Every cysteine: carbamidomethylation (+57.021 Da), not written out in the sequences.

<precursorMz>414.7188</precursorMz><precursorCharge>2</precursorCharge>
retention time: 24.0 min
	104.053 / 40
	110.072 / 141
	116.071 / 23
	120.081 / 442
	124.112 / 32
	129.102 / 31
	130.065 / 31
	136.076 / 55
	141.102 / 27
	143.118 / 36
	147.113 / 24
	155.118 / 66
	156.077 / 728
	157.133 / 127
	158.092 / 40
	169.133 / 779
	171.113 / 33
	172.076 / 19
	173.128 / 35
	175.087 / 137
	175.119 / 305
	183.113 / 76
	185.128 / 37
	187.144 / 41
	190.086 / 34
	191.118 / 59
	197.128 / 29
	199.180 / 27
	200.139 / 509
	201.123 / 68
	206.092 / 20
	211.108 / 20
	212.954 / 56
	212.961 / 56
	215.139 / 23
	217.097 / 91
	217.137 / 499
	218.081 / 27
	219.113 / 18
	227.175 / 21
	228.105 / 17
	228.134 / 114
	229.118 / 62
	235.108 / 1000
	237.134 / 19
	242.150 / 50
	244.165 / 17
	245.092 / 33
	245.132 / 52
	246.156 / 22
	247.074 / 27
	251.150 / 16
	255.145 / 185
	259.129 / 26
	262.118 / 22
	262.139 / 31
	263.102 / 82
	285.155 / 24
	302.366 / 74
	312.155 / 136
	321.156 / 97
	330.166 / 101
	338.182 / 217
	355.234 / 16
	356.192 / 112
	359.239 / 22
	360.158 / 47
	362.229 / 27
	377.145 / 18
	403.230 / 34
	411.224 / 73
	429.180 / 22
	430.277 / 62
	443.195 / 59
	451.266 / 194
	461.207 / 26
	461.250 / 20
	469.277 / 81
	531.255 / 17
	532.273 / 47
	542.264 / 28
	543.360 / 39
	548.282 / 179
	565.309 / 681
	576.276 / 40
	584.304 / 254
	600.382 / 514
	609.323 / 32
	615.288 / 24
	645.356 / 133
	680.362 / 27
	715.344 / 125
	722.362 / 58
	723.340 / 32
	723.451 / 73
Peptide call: LMDITVH
Posterior probability: 0.99
Modified residues: none
Molecular formula: C36H61N9O11S
Calculated monoisotopic mass: 827.4211 Da
Share of listed intensity explained: 28%
Bonds covered: 6 of 6
Precursor neutral mass: 827.423 Da
Cleavage: one end was not made by the enzyme
Order not shown by the fragments: none
Labelled peaks: imm M = 104.05, imm H = 110.07, y1 = 156.08, a2 = 217.14, y2-H2O = 237.13, b2 = 245.13, y2 = 255.15, internal DIT-H2O = 312.16, internal DIT = 330.17, y3-H2O = 338.18, y3 = 356.19, b3 = 360.16, y4-H2O = 451.27, internal MDIT = 461.21, y4 = 469.28, y5 = 584.30, y6 = 715.34

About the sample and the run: Origin (species): Legionella pneumophila. Proteins were digested with trypsin. Note that the data were acquired on Q Exactive with HCD fragmentation.